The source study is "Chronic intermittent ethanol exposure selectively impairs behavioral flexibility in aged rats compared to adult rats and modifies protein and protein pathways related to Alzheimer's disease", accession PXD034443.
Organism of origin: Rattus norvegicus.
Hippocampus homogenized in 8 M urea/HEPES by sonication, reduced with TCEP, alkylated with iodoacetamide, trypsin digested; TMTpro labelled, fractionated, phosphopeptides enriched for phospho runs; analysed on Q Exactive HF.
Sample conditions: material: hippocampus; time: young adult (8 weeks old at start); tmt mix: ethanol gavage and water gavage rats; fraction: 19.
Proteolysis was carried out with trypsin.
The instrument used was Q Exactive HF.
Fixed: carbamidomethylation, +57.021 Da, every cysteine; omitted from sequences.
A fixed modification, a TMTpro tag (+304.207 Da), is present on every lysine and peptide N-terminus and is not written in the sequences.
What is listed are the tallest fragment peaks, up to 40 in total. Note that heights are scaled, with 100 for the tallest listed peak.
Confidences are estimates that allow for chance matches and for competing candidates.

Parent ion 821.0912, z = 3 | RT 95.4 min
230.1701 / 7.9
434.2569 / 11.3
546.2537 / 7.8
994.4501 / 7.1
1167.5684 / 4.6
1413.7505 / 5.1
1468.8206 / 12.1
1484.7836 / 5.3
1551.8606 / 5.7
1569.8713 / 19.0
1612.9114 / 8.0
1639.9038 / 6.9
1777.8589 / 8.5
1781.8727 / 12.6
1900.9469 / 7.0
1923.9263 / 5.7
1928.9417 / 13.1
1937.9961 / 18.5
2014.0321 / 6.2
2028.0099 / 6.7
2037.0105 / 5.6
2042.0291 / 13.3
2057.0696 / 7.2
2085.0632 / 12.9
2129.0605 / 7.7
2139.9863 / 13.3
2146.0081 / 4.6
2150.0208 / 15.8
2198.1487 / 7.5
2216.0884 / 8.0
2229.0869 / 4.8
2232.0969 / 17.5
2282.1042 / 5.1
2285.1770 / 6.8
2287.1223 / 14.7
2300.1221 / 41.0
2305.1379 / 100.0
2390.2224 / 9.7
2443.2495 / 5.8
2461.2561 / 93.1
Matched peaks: {"994.4501": "y9", "2028.0099": "y15", "434.2569": "b1", "1639.9038": "b9", "1937.9961": "b11", "2085.0632": "b12", "2198.1487": "b13", "2285.1770": "b14", "2057.0696": "a12", "2461.2561": "precursor"}
Peptide: ELTEEKETAFEFLSSA with a sodium ion in place of a proton (+21.982 Da); the site is not settled (confidence 0.40)
Measured neutral mass: 2460.252 Da